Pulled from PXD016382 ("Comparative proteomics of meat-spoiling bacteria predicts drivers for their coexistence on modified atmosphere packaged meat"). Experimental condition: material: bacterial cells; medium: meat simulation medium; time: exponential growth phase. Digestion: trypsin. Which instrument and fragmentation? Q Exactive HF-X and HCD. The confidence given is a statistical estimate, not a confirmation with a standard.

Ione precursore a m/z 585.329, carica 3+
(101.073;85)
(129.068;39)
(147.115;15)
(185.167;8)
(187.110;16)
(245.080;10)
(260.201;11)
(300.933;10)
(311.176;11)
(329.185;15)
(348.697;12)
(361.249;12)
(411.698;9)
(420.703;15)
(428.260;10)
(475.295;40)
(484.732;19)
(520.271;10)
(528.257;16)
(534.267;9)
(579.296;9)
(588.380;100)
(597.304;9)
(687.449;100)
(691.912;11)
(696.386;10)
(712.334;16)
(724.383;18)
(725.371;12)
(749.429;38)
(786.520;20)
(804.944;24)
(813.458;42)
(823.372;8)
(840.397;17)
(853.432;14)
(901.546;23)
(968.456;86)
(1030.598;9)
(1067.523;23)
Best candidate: GAQDRPVEDVVINTIK 99%
Mods: none
Formula: C75H128N22O26
Monoisotopic mass: 1752.9370 Da
Share of listed intensity explained: 83%
Bonds covered: 13 of 15
Order not fixed by the main ion series: G1-A2, P6-V7
Assigned peaks:
147.12 y1 +K
260.20 y2 +I
361.25 y3 +T
475.30 y4 +N
588.38 y5 +I
687.45 y6 +V
786.52 y7 +V
901.55 y8 +D
1030.60 y9 +E
691.91 y12(2+) +RPV
749.43 y13(2+) +D
813.46 y14(2+) +Q
129.07 b2 +GA
528.26 b5 +QDR
724.38 b7 +PV
853.43 b8 +E
968.46 b9 +D
484.73 b9(2+)
1067.52 b10 +V
534.27 b10(2+)
804.94 y14-NH3(2+)
101.07 a2
696.39 a7
245.08 int(ED)
311.18 int(INT-H2O)
329.19 int(INT)